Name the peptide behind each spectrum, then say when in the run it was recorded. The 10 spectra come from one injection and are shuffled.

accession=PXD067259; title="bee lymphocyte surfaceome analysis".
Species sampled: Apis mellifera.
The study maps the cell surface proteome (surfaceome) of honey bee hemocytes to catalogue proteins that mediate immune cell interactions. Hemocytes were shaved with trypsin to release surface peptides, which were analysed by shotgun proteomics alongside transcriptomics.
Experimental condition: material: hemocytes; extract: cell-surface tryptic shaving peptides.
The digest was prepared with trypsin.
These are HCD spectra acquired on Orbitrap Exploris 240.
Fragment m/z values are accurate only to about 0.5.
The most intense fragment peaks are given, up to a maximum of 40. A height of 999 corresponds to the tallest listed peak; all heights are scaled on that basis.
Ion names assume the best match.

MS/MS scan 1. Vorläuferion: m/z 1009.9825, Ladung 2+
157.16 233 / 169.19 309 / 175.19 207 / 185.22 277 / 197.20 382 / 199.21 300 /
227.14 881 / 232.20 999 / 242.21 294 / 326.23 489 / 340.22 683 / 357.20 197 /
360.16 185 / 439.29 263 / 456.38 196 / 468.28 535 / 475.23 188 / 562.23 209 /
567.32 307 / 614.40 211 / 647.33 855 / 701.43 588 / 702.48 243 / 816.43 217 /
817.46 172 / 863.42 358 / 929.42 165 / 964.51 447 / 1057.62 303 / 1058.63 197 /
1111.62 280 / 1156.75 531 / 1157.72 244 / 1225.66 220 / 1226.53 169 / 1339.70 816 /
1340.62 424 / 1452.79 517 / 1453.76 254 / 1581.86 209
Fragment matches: 157.16 is y1-H2O; 169.19 is a2; 175.19 is y1; 197.20 is b2; 232.20 is y2; 326.23 is b3; 439.29 is b4; 567.32 is b5; 647.33 is y5; 863.42 is y7; 964.51 is y8; 1111.62 is y9; 1156.75 is b10; 1157.72 is b10 M+1; 1225.66 is y10; 1226.53 is y10 M+1; 1339.70 is y11; 1340.62 is y11 M+1; 1452.79 is y12; 1453.76 is y12 M+1
Possible peptides:
#1 VPELQINNFTTDWNDGR - 99%
Eluted at 45.2 min

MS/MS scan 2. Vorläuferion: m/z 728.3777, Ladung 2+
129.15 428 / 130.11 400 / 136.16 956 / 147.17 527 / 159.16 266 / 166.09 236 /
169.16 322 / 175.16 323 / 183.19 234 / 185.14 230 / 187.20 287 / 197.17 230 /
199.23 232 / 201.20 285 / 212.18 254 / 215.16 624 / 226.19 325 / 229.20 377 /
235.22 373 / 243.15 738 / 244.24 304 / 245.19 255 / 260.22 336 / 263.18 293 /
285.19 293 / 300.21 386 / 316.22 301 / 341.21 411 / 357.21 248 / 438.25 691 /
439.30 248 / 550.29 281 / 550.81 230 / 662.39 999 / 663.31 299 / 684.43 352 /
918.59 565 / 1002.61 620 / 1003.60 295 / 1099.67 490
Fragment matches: 129.15 is y1-H2O; 147.17 is y1; 215.16 is a2; 243.15 is b2; 260.22 is y2; 357.21 is b3; 550.29 is y10++; 662.39 is y6; 663.31 is y6 M+1; 1002.61 is y9; 1003.60 is y9 M+1; 1099.67 is y10
Possible peptides:
#1 LENPPQDPSAFLK - 99%
Eluted at 30.1 min

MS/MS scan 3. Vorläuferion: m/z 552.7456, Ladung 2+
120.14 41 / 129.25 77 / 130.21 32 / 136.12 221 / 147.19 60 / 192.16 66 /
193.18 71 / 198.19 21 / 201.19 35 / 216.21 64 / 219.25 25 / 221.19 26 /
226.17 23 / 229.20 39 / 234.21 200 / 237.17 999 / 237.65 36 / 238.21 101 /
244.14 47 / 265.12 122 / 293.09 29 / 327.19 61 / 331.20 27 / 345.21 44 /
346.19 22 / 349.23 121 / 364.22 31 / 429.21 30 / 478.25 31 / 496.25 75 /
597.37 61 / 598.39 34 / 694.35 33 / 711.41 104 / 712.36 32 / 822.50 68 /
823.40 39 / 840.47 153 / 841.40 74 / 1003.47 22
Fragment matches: 120.14 is Imm-F; 129.25 is y1-H2O; 136.12 is Imm-Y; 147.19 is y1; 216.21 is y2-H2O; 234.21 is y2; 237.17 is a2; 265.12 is b2; 331.20 is y3-H2O; 349.23 is y3; 478.25 is y4-H2O; 496.25 is y4; 597.37 is y5; 694.35 is y6-NH3; 711.41 is y6; 712.36 is y6 M+1; 822.50 is y7-H2O; 840.47 is y7; 841.40 is y7 M+1; 1003.47 is y8
Possible peptides:
#1 TYENTFDSK - 99%
Eluted at 10.1 min

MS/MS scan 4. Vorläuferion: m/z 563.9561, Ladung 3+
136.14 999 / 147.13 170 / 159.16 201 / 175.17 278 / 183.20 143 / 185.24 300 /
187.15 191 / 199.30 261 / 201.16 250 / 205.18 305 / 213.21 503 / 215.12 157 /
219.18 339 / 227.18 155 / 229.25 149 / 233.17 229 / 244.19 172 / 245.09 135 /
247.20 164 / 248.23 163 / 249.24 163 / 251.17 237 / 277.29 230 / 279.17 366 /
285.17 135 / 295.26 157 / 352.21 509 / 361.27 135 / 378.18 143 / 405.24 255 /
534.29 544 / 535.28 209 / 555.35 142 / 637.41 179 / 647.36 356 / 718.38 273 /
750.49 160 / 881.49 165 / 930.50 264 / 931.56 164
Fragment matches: 175.17 is y1; 187.15 is b3++; 227.18 is b2-NH3; 244.19 is b2; 405.24 is y3; 534.29 is y4; 535.28 is y4 M+1; 555.35 is b5-H2O; 647.36 is y5; 930.50 is b8; 931.56 is b8 M+1
Possible peptides:
#1 KDEISLEDLIETER - 99%
Eluted at 41.9 min

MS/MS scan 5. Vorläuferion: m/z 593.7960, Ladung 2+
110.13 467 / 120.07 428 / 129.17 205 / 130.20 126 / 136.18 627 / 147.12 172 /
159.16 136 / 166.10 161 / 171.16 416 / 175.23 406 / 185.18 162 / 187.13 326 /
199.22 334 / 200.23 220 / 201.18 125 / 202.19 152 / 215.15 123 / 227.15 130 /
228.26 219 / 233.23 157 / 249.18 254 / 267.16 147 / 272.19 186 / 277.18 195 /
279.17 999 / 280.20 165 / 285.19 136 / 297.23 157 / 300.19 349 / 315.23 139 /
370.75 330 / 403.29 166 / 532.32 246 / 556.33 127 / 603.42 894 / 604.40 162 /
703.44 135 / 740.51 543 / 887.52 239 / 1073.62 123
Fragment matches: 110.13 is Imm-H; 120.07 is Imm-F; 171.16 is b2; 175.23 is y1; 272.19 is a3; 300.19 is b3; 370.75 is y6++; 403.29 is y3; 532.32 is y4; 556.33 is a5; 603.42 is y5; 604.40 is y5 M+1; 740.51 is y6; 887.52 is y7; 1073.62 is y9
Possible peptides:
#1 LGEFHAEVER - 99%
Eluted at 13.9 min

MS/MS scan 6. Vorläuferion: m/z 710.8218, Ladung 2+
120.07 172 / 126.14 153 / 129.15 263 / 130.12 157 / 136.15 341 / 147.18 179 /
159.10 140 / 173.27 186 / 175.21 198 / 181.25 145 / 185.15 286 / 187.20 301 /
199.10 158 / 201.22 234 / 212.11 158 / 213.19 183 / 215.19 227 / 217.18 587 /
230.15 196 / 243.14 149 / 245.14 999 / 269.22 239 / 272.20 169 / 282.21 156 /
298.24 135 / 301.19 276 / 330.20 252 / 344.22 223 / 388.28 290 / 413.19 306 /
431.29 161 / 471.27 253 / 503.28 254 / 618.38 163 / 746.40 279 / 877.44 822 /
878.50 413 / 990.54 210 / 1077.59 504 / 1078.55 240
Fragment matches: 175.21 is y1; 217.18 is a2; 245.14 is b2; 272.20 is y2-NH3; 344.22 is b3; 388.28 is y3; 413.19 is b4-H2O; 431.29 is b4; 503.28 is y4; 618.38 is y5; 746.40 is y6; 877.44 is y7; 878.50 is y7 M+1; 990.54 is y8; 1077.59 is y9; 1078.55 is y9 M+1
Possible peptides:
#1 DEVSIMQDDVNR - 99%
Eluted at 20.9 min

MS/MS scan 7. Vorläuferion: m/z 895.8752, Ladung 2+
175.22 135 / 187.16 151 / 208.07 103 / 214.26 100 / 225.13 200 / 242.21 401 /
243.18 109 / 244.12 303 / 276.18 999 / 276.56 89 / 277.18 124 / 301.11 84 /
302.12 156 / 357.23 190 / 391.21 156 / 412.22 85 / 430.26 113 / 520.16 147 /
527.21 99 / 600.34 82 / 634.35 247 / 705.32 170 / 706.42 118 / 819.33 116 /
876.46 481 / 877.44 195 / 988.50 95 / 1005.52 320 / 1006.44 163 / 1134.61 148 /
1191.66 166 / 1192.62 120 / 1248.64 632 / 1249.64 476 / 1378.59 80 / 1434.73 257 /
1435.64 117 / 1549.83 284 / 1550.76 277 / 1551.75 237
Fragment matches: 175.22 is y1; 214.26 is a2; 225.13 is b2-NH3; 242.21 is b2; 276.18 is y2; 357.23 is b3; 391.21 is y3; 520.16 is y4; 600.34 is b6; 634.35 is y5; 705.32 is y6; 819.33 is y7; 876.46 is y8; 877.44 is y8 M+1; 988.50 is y9-NH3; 1005.52 is y9; 1006.44 is y9 M+1; 1134.61 is y10; 1191.66 is y11; 1192.62 is y11 M+1; 1248.64 is y12; 1249.64 is y12 M+1; 1434.73 is y14; 1435.64 is y14 M+1; 1549.83 is y15; 1550.76 is y15 M+1
Possible peptides:
#1 LQDGEGGEEGNANEDTR - 99%
Eluted at 7.3 min

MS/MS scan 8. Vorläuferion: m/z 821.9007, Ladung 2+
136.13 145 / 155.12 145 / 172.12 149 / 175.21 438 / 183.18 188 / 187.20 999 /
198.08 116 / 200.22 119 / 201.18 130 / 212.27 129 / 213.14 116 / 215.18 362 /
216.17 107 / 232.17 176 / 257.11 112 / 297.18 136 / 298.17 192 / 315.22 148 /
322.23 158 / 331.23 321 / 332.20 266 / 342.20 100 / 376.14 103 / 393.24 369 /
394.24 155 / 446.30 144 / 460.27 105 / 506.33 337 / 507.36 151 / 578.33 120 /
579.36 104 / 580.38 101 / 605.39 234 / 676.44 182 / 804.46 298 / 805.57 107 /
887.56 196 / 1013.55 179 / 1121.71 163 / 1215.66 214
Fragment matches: 175.21 is y1; 187.20 is a2; 215.18 is b2; 322.23 is y2; 376.14 is y3-NH3; 393.24 is y3; 506.33 is y4; 507.36 is y4 M+1; 605.39 is y5; 676.44 is y6; 804.46 is y7; 805.57 is y7 M+1
Possible peptides:
#1 TIENSM[+15.9949]M[+15.9949]QAVIAFR - 99%
Eluted at 27.5 min

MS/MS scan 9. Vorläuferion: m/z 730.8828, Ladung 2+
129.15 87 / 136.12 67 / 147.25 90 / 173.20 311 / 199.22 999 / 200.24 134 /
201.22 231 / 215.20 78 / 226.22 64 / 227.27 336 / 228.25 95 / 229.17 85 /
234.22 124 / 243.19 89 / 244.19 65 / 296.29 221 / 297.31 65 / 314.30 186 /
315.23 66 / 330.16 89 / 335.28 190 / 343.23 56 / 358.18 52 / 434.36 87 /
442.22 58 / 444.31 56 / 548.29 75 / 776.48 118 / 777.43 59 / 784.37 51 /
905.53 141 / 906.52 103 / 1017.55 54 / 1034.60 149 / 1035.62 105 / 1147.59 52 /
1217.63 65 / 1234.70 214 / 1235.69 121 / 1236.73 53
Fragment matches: 129.15 is y1-H2O; 147.25 is y1; 199.22 is a2; 227.27 is b2; 234.22 is y2; 296.29 is b3-H2O; 314.30 is b3; 335.28 is y3; 434.36 is y4; 444.31 is y8-H2O++; 548.29 is y5; 776.48 is y7; 777.43 is y7 M+1; 905.53 is y8; 906.52 is y8 M+1; 1017.55 is y9-NH3; 1034.60 is y9; 1035.62 is y9 M+1; 1147.59 is y10; 1217.63 is y11-NH3; 1234.70 is y11; 1235.69 is y11 M+1
Possible peptides:
#1 LISLEENNNVTSK - 99%
Eluted at 20.0 min

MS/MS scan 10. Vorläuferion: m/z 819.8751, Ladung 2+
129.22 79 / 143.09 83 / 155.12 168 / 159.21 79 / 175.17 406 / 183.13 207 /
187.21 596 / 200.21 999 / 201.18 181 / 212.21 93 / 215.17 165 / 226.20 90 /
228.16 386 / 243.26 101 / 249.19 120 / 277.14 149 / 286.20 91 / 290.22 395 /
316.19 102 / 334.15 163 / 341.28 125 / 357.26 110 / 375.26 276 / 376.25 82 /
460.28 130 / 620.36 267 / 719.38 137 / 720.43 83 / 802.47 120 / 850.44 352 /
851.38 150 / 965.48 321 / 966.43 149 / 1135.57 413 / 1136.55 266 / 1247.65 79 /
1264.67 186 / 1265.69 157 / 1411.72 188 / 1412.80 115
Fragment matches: 175.17 is y1; 200.21 is a2; 228.16 is b2; 290.22 is y2; 357.26 is b3-H2O; 375.26 is b3; 376.25 is b3 M+1; 620.36 is y5; 719.38 is y6; 720.43 is y6 M+1; 850.44 is y7; 851.38 is y7 M+1; 965.48 is y8; 966.43 is y8 M+1; 1135.57 is y10; 1136.55 is y10 M+1; 1247.65 is y11-NH3; 1264.67 is y11; 1265.69 is y11 M+1; 1411.72 is y12; 1412.80 is y12 M+1
Possible peptides:
#1 NLFEGIDMVTNDDR - 99%
Eluted at 42.0 min